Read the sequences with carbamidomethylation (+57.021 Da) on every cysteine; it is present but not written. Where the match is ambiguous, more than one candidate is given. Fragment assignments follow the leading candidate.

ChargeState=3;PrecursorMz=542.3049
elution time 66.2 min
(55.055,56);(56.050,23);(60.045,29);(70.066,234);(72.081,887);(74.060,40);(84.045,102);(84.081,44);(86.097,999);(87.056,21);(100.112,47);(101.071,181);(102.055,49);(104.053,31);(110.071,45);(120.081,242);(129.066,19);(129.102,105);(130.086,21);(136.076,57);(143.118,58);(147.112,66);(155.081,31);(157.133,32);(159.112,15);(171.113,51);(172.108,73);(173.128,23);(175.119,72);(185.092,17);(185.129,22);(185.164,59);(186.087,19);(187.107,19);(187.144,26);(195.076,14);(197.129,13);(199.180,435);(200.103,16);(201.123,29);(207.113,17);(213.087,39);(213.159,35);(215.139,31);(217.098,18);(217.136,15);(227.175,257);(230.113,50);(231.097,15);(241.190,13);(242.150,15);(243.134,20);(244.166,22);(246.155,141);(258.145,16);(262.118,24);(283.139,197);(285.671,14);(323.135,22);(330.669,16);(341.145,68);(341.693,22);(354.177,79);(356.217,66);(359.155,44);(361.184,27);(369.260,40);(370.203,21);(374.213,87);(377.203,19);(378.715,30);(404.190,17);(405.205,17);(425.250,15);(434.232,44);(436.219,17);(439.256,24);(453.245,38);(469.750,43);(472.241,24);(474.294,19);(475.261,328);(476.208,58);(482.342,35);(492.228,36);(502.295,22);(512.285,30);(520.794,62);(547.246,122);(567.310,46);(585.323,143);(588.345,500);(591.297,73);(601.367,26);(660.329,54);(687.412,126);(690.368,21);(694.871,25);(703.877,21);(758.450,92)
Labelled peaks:
| m/z | ion |
|---|---|
| 70.066 | P immonium |
| 72.081 | V immonium |
| 74.060 | T immonium |
| 84.045 | E-H2O immonium |
| 86.097 | L/I immonium |
| 101.071 | Q immonium |
| 102.055 | E immonium |
| 143.118 | internal AV-CO |
| 155.081 | internal PG |
| 171.113 | internal AV |
| 172.108 | internal QA-CO |
| 175.119 | y(1) |
| 185.164 | internal VL-CO |
| 186.087 | internal GQ |
| 187.144 | internal LT-CO |
| 197.129 | internal LT-H2O |
| 199.180 | a(2) |
| 200.103 | internal QA |
| 213.087 | internal ET-H2O |
| 213.159 | internal VL |
| 215.139 | internal LT |
| 227.175 | b(2) |
| 230.113 | internal TQ |
| 231.097 | internal ET |
| 243.134 | internal IE |
| 246.155 | y(2) |
| 283.139 | internal QPG |
| 285.671 | y(5)-H2O++ |
| 341.145 | internal ETQ-H2O |
| 354.177 | internal PGQA |
| 356.217 | b(3) |
| 359.155 | internal ETQ |
| 374.213 | y(3) |
| 439.256 | b(4)-H2O |
| 453.245 | internal PGQAV |
| 472.241 | internal IETQ |
| 475.261 | y(4) |
| 512.285 | y(10)-NH3++ |
| 520.794 | y(10)++ |
| 567.310 | b(5)-H2O |
| 585.323 | b(5) |
| 588.345 | y(5) |
| 687.412 | y(6) |
| 758.450 | y(7) |
Matches: {"LIETQPGQAVLTQAR": "99%"}
Elemental formula: C70H121N21O23; Theoretical neutral mass: 1623.8944 Da; Mass error: -1.0 ppm; Intensity explained: 75%; Bonds covered: 10 of 14; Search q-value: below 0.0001; Source protein: Coatomer subunit alpha (CNAG_03554, J9VR74); Species: Cryptococcus neoformans; Measured neutral mass: 1623.893 Da

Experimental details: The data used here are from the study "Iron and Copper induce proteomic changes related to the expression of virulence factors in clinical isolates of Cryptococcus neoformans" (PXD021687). Sample species: Cryptococcus neoformans VNI. Sample conditions: strain: clinical isolate 2807 (VNI); material: cytoplasmic protein extract of yeast cells; medium: minimal medium. Digestion was done with trypsin. Mass spectrometer used: Q Exactive HF.